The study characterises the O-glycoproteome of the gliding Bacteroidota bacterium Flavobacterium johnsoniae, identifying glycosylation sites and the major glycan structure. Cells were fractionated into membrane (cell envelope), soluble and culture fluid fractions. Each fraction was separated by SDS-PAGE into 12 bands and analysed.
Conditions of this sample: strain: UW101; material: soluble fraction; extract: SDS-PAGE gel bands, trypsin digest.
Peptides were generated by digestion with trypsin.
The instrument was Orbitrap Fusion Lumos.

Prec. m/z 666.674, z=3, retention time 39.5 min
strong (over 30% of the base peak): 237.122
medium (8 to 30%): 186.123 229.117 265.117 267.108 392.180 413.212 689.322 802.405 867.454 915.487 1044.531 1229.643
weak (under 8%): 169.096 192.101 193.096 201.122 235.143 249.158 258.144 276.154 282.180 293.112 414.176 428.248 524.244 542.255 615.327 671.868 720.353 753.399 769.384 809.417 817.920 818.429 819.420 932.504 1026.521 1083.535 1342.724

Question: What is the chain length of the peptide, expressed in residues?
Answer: Its length is 15 residues.

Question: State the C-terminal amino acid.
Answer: K = lysine.

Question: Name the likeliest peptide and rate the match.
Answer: TYVEYIK[+57.0215]ELIFEHEK
Conf.: very likely
Alternatives: none in contention

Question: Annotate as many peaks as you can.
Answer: 201.12 is int. VE-CO, 229.12 is int. VE, 237.12 is a2, 258.14 is y2-H2O, 265.12 is b2, 267.11 is int. EH, 276.15 is y2, 293.11 is int. EY, 392.18 is int. YVE, 413.21 is y3, 414.18 is int. FEH, 428.25 is int. IK[+57.0215]E, 524.24 is y4-H2O, 542.26 is y4, 615.33 is y9^2, 671.87 is y10^2, 689.32 is y5, 753.40 is y11^2, 802.41 is y6, 817.92 is y12^2, 818.43 is y12^2 iso1, 867.45 is y13^2, 915.49 is y7, 1026.52 is y8-H2O, 1044.53 is y8, 1083.54 is b8, 1229.64 is y9, 1342.72 is y10

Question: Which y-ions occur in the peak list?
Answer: y2, y3, y4, y5, y6, y7, y8, y9, y10, y11, y12 and y13.

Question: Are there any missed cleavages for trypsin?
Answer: No site was missed.

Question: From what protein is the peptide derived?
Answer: PAS/PAC sensor protein (Fjoh_2525, A5FGW8), residues 167 to 181.